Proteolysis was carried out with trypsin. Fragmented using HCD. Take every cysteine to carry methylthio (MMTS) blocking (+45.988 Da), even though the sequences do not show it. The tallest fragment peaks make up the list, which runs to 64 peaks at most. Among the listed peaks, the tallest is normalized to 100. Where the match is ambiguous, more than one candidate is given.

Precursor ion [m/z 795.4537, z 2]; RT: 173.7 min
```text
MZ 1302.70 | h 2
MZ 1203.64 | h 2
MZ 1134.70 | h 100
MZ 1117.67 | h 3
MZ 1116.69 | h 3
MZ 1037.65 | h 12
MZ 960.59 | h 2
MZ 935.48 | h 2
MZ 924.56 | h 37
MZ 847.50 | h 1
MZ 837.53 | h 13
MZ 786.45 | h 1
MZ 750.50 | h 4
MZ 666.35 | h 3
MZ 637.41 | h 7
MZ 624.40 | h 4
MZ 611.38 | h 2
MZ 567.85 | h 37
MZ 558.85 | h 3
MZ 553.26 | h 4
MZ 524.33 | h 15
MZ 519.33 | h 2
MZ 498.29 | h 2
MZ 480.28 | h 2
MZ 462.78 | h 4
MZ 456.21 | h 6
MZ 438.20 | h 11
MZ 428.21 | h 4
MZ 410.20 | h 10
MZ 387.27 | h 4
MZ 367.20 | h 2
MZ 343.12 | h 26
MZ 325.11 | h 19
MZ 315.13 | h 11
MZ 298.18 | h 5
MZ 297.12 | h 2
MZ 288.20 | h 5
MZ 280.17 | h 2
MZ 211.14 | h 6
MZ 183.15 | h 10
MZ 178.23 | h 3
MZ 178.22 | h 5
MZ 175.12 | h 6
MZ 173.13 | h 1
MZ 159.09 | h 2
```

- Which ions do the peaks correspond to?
  175.12: y1, 288.20: y2, 387.27: y3, 524.33: y4, 637.41: y5, 750.50: y6, 837.53: y7, 924.56: y8, 462.78: y8++, 1037.65: y9, 519.33: y9++, 1134.70: y10, 567.85: y10++, 624.40: y11++, 343.12: b4, 456.21: b5, 553.26: b6, 666.35: b7, 1203.64: b12, 1302.70: b13, 1116.69: y10-H2O, 1117.67: y10-NH3, 558.85: y10-H2O++, 325.11: b4-H2O, 438.20: b5-H2O, 935.48: b10-H2O, 315.13: a4, 428.21: a5, 786.45: parent-H2O++, 183.15: internal LP-CO, 211.14: internal LP, 280.17: internal SLP-H2O, 298.18: internal SLP, 498.29: internal PLSSL, 611.38: internal PLSSLI

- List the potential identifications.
  1) [Gln->pyro-Glu]-QSGSLPLSSLIHVLR (confident)

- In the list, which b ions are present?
  b4, b5, b6, b7, b12 and b13.

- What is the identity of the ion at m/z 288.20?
  Assignment for m/z 288.20: y2, i.e. the last 2 residues (LR), charge 1+.

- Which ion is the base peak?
  The peak at m/z 1134.70 is y10: the last 10 residues (PLSSLIHVLR), charge 1+.

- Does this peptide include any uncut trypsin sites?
  Missed cleavages: none.